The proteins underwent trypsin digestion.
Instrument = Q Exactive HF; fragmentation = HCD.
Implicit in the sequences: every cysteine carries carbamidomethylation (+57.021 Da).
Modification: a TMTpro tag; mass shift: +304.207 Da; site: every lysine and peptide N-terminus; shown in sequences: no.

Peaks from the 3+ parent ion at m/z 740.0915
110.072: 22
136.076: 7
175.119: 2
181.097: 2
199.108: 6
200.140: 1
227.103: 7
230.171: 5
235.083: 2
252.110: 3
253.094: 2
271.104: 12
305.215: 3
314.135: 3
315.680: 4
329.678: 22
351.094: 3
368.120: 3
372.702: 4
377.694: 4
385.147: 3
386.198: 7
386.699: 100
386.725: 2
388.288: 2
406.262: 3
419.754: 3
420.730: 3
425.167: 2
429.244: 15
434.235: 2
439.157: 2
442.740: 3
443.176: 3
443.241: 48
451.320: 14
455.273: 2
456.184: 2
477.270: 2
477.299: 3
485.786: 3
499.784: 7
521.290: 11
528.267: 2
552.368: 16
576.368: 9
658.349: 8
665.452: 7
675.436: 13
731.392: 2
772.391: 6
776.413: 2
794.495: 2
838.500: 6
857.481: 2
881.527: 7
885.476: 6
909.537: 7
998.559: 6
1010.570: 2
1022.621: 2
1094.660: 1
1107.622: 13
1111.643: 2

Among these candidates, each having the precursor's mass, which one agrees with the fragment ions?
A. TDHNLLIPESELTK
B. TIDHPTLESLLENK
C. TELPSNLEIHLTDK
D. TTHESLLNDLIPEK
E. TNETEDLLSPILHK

It's A: TDHNLLIPESELTK. Count the b and y ions that match: 18 for A, 2 for B, 2 for C, 3 for D and 2 for E.

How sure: 99%
Fragment matches:
386.699,b4++
443.241,b5++
329.678,b3++
110.072,imm. H
552.368,y2+
451.320,y1+
1107.622,y7+
521.290,b2+
658.349,b3+
665.452,y3+
499.784,b6++
227.103,PE internal
881.527,y5+
998.559,b6+
885.476,b5+
199.108,PE-CO internal
772.391,b4+
377.694,b4-H2O++
305.215,whole tag
314.135,PES internal
443.176,PESE internal
252.110,HN internal
406.262,b1+
253.094,DH internal
1111.643,b7+
794.495,y4+
434.235,b5-H2O++
857.481,a5+
1010.570,y6+
Another precursor seems to contribute: TAVVYALANHD (2+, m/z 739.41): y2+ 271.104, y3+ 385.147, y4+ 456.184, b2+ 477.299, b3+ 576.368, b4+ 675.436, b5+ 838.500, b6+ 909.537, b7+ 1022.621